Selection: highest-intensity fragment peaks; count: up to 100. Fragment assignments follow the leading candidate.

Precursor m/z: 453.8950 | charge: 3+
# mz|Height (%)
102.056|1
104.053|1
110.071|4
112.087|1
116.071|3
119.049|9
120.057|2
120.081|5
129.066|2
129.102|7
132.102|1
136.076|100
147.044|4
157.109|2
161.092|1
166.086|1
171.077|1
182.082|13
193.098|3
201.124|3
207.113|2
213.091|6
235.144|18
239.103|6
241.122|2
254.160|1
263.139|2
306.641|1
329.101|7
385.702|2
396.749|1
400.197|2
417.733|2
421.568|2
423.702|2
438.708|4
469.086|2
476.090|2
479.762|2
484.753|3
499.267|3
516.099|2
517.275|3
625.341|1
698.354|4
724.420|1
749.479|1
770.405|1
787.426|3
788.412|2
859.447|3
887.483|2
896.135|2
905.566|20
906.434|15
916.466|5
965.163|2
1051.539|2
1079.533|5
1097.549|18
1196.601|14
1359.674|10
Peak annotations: 136.08 [Imm-Y], 235.14 [a2], 1097.55 [y9], 1196.60 [y10], 182.08 [y1], 1359.67 [p], 239.10 [y2], 1079.53 [y9-18], 698.35 [y6], 484.75 [y8(2+)], 517.28 [internal PKYAG], 499.27 [internal VENR], 887.48 [b7], 400.20 [internal ENR], 263.14 [b2], 129.07 [internal AG], 112.09 [Imm-R-17], 254.16 [internal RP], 102.06 [Imm-E]
Proposed peptide: YVENRPKYAGY
Probability correct: 99%
PTMs: none | Molecular formula: C63H90N16O18 | Mass error: +0.9 ppm | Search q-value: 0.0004 | Source protein: Mitogen-activated protein kinase 8 (MAPK8, P45983) | Observed mass: 1358.663 Da | Order not shown by the fragments: N4-R5, P6-K7, Y8-A9

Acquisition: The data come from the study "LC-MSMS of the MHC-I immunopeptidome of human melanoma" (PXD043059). Sample: Homo sapiens. There was no protease digestion in this experiment. Instrument: orbitrap.